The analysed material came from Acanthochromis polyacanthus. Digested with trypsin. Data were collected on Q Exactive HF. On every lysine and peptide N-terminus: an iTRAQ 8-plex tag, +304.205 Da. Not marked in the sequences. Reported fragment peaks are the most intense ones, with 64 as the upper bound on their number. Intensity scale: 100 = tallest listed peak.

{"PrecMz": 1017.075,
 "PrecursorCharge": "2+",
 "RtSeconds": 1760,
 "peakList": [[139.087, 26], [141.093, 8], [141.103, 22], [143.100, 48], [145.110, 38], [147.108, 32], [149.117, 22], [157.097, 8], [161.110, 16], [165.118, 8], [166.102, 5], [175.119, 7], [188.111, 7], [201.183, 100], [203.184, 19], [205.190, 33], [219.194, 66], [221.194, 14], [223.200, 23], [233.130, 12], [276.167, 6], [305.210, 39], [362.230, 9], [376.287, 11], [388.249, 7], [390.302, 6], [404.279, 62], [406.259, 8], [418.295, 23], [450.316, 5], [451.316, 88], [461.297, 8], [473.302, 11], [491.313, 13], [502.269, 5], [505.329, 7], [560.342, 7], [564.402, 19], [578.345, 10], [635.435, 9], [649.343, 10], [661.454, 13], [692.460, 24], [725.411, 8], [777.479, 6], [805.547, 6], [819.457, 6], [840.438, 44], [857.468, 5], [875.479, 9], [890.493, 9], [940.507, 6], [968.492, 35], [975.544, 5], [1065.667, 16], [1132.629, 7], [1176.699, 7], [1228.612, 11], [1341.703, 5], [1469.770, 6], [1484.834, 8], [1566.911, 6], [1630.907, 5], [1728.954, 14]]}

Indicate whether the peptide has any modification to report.
No modification to report.

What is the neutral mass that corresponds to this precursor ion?
2032.135 Da, obtained as 2 × (m/z − 1.00728).

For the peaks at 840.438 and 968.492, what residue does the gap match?
Difference 128.054, in line with glutamine (Q) (residue mass 128.059).

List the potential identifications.
VSSFDQPYIGAIK (confidence 99%)

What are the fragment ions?
cleaved tag 305.210
a1 376.287
b1 404.279
y1 451.316
b2-H2O 473.302
b2 491.313
internal-QPYI 502.269
b3-H2O 560.342
y2 564.402
b3 578.345
y3 635.435
y4 692.460
b4 725.411
y5 805.547
b5 840.438
a6 940.507
b6 968.492
y7 1065.667
y8-NH3 1176.699
b8 1228.612
b9 1341.703
b11 1469.770

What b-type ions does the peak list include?
b1, b2, b3, b4, b5, b6, b8, b9 and b11.

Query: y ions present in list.
y1, y2, y3, y4, y5 and y7.

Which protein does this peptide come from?
Guanine nucleotide-binding protein subunit alpha (A0A3Q1FT07), residues 121 to 133 (shared; other genes: 1).

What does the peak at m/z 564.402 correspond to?
m/z 564.402 corresponds to y2, i.e. the last 2 residues (IK), charge 1+.